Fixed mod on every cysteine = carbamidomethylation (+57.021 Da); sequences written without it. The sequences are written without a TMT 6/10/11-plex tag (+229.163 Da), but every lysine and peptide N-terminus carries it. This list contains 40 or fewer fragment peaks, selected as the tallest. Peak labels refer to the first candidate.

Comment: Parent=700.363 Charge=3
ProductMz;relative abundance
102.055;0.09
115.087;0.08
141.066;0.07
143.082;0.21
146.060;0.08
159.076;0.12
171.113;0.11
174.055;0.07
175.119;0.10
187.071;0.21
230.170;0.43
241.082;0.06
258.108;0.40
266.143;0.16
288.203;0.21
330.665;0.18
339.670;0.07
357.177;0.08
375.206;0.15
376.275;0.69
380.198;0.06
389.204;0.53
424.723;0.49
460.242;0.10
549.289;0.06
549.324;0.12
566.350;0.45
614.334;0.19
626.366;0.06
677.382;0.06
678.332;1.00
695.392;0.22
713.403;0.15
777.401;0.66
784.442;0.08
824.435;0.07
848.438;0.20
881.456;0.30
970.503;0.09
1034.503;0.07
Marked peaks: y1+ = 376.275, y2+ = 566.350, y3+ = 695.392, y4+ = 824.435, y5+ = 881.456, b3+ = 549.289, b4+ = 678.332, b5+ = 777.401, b6+ = 848.438, b8+ = 1034.503, y2-NH3+ = 549.324, y3-H2O+ = 677.382, b4-CH4SO+ = 614.334, b5-CH4SO+ = 713.403, b6-CH4SO+ = 784.442, b8-CH4SO+ = 970.503, int(AA-CO) = 115.087, int(AA) = 143.082, int(AD-CO) = 159.076, int(VA) = 171.113, int(AD) = 187.071, int(AAD) = 258.108, int(VAAD) = 357.177, immonium E = 102.055, tag ion = 230.170
Proposed peptides: {"M[+15.9949]ATEVAADALGEEW[+3.9949]K": 0.90}
Chemical formula: C85[13C]8H149N19[15N]2O31S; Monoisotopic mass: 2098.0658 Da; Cleavages seen: 10 of 14; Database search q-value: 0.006; Source protein: Small ribosomal subunit protein eS6 (Rps6, P62754); Location: 32-46; Species: Mus musculus

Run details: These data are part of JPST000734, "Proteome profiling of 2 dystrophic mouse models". In terms of species, the sample is from Mus musculus. Sample details: strain: C57BL/6 background; material: tibialis anterior muscle; health: mixed: healthy and Duchenne muscular dystrophy models; time: 80 weeks of age; multiplexed genotypes: wild type, mdx, mdx52 (3 mice each); fraction: IEF fraction 21. The enzyme used for digestion was trypsin. Acquired on Q Exactive with HCD.